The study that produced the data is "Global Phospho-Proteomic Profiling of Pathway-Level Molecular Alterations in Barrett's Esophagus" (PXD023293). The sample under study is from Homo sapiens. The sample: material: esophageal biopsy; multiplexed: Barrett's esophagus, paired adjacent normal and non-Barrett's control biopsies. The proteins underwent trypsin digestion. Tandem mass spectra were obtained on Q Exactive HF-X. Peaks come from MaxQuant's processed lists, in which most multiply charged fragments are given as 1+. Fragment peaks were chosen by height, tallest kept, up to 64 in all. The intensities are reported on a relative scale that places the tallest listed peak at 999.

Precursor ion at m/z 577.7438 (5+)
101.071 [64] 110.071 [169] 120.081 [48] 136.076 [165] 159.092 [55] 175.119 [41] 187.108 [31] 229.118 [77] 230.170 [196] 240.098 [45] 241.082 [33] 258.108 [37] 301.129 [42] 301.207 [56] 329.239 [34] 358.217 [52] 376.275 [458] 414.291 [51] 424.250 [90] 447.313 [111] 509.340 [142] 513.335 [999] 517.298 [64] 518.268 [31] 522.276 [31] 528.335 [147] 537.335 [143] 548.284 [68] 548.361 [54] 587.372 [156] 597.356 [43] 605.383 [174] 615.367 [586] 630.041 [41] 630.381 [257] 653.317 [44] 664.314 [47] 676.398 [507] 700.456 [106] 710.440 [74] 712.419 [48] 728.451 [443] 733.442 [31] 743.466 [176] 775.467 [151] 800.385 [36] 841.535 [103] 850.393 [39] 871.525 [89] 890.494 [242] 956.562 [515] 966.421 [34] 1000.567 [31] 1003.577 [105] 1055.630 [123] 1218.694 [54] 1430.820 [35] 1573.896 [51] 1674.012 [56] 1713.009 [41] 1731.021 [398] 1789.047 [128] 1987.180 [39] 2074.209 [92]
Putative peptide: [TMT6plex]-VPTANVSVVDLTC[Carbamidomethyl]RLEK[TMT6plex]PAK[TMT6plex]
Chance of being right: 90%
Modified residues: a TMT 6/10/11-plex tag on the N-terminus, carbamidomethylation on C13, a TMT 6/10/11-plex tag on K17 and a TMT 6/10/11-plex tag on K20 | Precursor mass error: +0.1 ppm | Explained intensity: 14% | Bonds covered: 9 of 19 | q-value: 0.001 | Protein: Glyceraldehyde-3-phosphate dehydrogenase (GAPDH, P04406) | Location: 235-254 | Neutral mass: 2883.683 Da | Order taken from the database: P2-N5, L11-P18
Identified fragments:
230.170  intact tag
329.239  b1+
376.275  y1+
447.313  y2+
630.041  y12+++
712.419  b5+
1674.012  y10+
1789.047  y11+
1987.180  y13+
2074.209  y14+